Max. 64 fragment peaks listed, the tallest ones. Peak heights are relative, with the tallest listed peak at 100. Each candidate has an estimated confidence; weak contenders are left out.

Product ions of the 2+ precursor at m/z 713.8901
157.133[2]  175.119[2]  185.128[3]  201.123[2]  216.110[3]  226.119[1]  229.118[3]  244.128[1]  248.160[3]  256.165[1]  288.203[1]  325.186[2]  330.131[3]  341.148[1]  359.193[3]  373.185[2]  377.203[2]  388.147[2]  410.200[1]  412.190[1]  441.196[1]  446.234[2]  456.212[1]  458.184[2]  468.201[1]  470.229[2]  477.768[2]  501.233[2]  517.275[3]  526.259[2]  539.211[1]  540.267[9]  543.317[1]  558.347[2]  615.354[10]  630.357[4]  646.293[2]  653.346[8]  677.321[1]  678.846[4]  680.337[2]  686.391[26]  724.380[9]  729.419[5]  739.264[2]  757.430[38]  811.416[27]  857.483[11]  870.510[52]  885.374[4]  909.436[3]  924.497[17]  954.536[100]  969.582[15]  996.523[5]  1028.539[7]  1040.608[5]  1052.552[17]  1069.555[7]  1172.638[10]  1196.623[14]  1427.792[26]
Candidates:
  LAATDPGAVLAAAER via the M+1 peak: probable, 90%
Chemical formula: C61H104N18O21 | Theoretical neutral mass: 1424.7623 Da | Matched intensity: 30% | Order taken from the database: L1-A2, G7-A8, A12-E14
Assigned peaks:
157.133[2](a2)  175.119[2](y1)  185.128[3](b2)  201.123[2](n/a)  216.110[3](n/a)  226.119[1](internal-PGA)  229.118[3](n/a)  244.128[1](internal-AAT)  248.160[3](n/a)  256.165[1](b3)  288.203[1](n/a)  325.186[2](internal-PGAV)  330.131[3](n/a)  341.148[1](internal-DPGA)  359.193[3](n/a)  373.185[2](n/a)  377.203[2](n/a)  388.147[2](n/a)  410.200[1](n/a)  412.190[1](n/a)  441.196[1](n/a)  446.234[2](y4)  456.212[1](n/a)  458.184[2](n/a)  468.201[1](n/a)  470.229[2](n/a)  477.768[2](y10^2+)  501.233[2](n/a)  517.275[3](y5)  526.259[2](n/a)  539.211[1](n/a)  540.267[9](n/a)  543.317[1](n/a)  558.347[2](n/a)  615.354[10](n/a)  630.357[4](y6)  646.293[2](n/a)  653.346[8](n/a)  677.321[1](n/a)  678.846[4](n/a)  680.337[2](n/a)  686.391[26](n/a)  724.380[9](n/a)  729.419[5](y7)  739.264[2](n/a)  757.430[38](n/a)  811.416[27](n/a)  857.483[11](y9)  870.510[52](n/a)  885.374[4](n/a)  909.436[3](n/a)  924.497[17](n/a)  954.536[100](y10)  969.582[15](n/a)  996.523[5](n/a)  1028.539[7](n/a)  1040.608[5](n/a)  1052.552[17](n/a)  1069.555[7](y11)  1172.638[10](n/a)  1196.623[14](n/a)  1427.792[26](n/a)
Further peaks fit a co-eluting peptide: LDGSGALSALYETK, 2+, precursor 712.87. Ions: b2 229.118, y2 248.160, y3 377.203, b6 501.233, y4 540.267, y5 653.346, y7 811.416, y8 924.497, y12 1196.623

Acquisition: Species sampled: Chlamydomonas reinhardtii. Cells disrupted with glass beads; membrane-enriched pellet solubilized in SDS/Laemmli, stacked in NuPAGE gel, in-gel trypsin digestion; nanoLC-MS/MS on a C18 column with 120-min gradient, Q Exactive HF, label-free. The sample: material: cells, membrane-enriched pellet; treatment: control (UV-B blocked); time: 16 h; medium: High Salt Medium. Cleavage enzyme: trypsin. Instrument = Q Exactive HF.